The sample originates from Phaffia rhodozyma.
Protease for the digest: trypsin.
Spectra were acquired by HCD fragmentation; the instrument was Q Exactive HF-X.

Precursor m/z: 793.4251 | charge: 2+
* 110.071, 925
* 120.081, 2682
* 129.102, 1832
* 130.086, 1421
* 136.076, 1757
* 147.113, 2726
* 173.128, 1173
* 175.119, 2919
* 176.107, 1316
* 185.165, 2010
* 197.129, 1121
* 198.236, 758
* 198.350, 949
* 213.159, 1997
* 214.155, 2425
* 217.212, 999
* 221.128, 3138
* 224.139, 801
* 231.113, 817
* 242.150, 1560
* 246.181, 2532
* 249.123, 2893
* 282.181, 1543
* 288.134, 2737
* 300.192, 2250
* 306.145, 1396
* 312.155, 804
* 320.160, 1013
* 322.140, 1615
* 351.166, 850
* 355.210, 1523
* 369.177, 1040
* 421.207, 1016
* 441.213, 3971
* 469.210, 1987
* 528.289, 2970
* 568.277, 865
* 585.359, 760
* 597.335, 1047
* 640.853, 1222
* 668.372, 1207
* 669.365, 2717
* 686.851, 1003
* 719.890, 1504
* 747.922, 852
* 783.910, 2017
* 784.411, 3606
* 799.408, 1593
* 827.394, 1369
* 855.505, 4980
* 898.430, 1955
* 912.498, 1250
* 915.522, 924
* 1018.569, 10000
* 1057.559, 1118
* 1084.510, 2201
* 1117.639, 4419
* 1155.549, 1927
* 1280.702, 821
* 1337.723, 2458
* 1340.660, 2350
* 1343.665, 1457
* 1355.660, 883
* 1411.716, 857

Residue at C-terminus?
Lysine, symbol K.

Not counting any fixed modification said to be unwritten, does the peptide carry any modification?
None.

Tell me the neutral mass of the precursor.
1584.836 Da, found by subtracting 1.00728 from the m/z and multiplying the difference by 2.

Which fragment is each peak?
y1 +K 147.113 | y2 +V 246.181 | y5 +PLE 585.359 | y8 +GGR 855.505 | y9 +Y 1018.569 | y10 +V 1117.639 | y11 +Y 1280.702 | y11(2+) 640.853 | y12 +G 1337.723 | y12(2+) 669.365 | y13(2+) +T 719.890 | b2 +FT 249.123 | b3 +G 306.145 | b4 +Y 469.210 | b5 +V 568.277 | b12 1340.660 | y1-18 129.102 | y1-17 130.086 | b2-18 231.113 | b3-18 288.134 | a2 221.128 | a4 441.213 | precursor-18(2+) 784.411 | internal GYV 320.160 | internal TGY 322.140 | internal TGYV 421.207 | F immonium 120.081 | Y immonium 136.076

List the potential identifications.
FTGYVYGGRPLEVK - 99%

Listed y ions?
y1, y2, y5, y8, y9, y10, y11, y12 and y13.